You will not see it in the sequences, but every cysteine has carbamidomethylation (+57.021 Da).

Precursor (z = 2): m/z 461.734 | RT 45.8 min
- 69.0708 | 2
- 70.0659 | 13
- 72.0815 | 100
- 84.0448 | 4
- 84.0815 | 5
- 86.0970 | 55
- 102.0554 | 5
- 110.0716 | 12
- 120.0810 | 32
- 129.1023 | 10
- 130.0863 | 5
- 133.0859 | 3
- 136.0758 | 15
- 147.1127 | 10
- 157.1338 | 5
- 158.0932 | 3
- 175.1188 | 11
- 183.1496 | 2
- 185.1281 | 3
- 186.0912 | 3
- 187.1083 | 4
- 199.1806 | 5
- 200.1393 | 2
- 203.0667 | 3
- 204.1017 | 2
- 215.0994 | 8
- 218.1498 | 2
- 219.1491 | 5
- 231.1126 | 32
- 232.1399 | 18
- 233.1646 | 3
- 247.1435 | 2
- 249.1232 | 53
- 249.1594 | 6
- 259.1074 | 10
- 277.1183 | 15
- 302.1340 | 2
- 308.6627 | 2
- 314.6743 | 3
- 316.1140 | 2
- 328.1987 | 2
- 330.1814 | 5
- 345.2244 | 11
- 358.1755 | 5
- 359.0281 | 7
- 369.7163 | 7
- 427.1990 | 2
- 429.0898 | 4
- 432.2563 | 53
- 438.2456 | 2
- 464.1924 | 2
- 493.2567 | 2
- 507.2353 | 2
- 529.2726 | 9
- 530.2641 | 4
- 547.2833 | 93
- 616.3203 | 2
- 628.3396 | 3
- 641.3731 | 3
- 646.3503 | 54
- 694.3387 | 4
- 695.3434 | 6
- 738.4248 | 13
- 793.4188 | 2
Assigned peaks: 175.1188 (y1+), 232.1399 (y2+), 345.2244 (y3+), 432.2563 (y4+), 547.2833 (y5+), 646.3503 (y6+), 793.4188 (y7+), 277.1183 (b2+), 158.0932 (y1-NH3+), 328.1987 (y3-NH3+), 529.2726 (y5-H2O+), 628.3396 (y6-H2O+), 314.6743 (y6-H2O++), 259.1074 (b2-H2O+), 358.1755 (b3-H2O+), 102.0554 (a1+), 249.1232 (a2+), 203.0667 (DS internal), 219.1491 (FV-CO internal), 247.1435 (FV internal), 302.1340 (VDS internal), 72.0815 (immonium V), 84.0448 (immonium E-H2O), 86.0970 (immonium L/I), 120.0810 (immonium F)
Proposed sequence: EFVDSLGR
Posterior probability: 99%
Molecular formula: C40H63N11O14 | Calculated mass: 921.4556 Da | Share of listed intensity explained: 71% | Bonds covered: 7 of 7 | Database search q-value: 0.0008 | Precursor neutral mass: 921.453 Da | Residues the ladder does not order: none

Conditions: The sample under study is from Methylocystis hydrogenophila. Experimental condition: strain: SC2; material: cells. Proteolysis was carried out with trypsin. Instrument = Q Exactive.